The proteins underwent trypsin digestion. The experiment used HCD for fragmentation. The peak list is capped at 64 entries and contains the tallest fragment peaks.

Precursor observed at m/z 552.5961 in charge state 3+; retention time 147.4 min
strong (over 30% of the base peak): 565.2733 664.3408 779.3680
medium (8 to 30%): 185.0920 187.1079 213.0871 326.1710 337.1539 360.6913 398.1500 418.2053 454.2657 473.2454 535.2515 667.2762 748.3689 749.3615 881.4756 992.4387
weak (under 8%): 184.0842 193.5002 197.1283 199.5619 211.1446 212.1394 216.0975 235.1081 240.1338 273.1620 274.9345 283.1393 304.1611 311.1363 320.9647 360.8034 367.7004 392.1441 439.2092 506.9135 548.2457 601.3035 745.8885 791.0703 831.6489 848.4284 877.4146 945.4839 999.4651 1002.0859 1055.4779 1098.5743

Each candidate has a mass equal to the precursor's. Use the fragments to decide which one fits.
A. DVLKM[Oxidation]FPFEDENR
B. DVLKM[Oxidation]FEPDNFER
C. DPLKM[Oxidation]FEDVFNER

C (DPLKM[Oxidation]FEDVFNER). Matched b and y ions per candidate: 1 for A, 3 for B and 15 for C.

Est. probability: 99%
Fragment matches:
a2+: 185.0920
PL internal: 211.1446
b2+: 213.0871
y4++: 283.1393
y2+: 304.1611
b3+: 326.1710
FED internal: 392.1441
y3+: 418.2053
b7++: 439.2092
b4+: 454.2657
y4-NH3+: 548.2457
y4+: 565.2733
b5+: 601.3035
y5+: 664.3408
b6+: 748.3689
y6+: 779.3680
b7+: 877.4146
b8+: 992.4387
y8+: 1055.4779